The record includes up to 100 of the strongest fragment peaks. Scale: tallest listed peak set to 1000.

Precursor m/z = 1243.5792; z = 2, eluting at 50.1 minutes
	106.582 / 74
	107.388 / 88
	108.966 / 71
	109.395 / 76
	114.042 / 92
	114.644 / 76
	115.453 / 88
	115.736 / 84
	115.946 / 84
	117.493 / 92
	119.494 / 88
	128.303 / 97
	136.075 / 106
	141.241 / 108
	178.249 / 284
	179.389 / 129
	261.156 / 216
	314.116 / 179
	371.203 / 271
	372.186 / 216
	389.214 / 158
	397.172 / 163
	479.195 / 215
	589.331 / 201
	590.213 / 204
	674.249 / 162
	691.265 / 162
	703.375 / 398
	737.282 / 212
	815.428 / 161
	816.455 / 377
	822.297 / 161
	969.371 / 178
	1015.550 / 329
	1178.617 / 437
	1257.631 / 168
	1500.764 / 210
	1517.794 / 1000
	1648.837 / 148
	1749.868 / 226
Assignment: FPSM[+15.9949]EETMPEIYAQLNSIQNK 99%
Calculated monoisotopic mass: 2485.1505 Da; Error: -2.7 ppm; Bond coverage: 11 of 20; Protein match: Pyruvate, phosphate dikinase (CTI16_04535, A0AAJ3RKD1); Position in protein: 325-345; Taxon: Prevotella intermedia; Measured neutral mass: 2485.144 Da
Labelled peaks: y2 at 261.16, y3 at 389.21, y5 at 589.33, y6 at 703.38, y7 at 816.46, y9 at 1015.55, y10 at 1178.62, y13 at 1517.79, y14 at 1648.84, y15 at 1749.87, b4 at 479.20, b6 at 737.28, b8 at 969.37, y3-H2O at 371.20, y3-NH3 at 372.19, y13-NH3 at 1500.76, int PSM[+15.9949]EE at 590.21, int PSM[+15.9949]EET at 691.27, Imm-Y at 136.08

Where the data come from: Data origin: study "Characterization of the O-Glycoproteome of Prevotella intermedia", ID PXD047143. Material from Prevotella intermedia ATCC 25611 = DSM 20706 was analysed. Protease for the digest: trypsin. Measured on Orbitrap Fusion Lumos.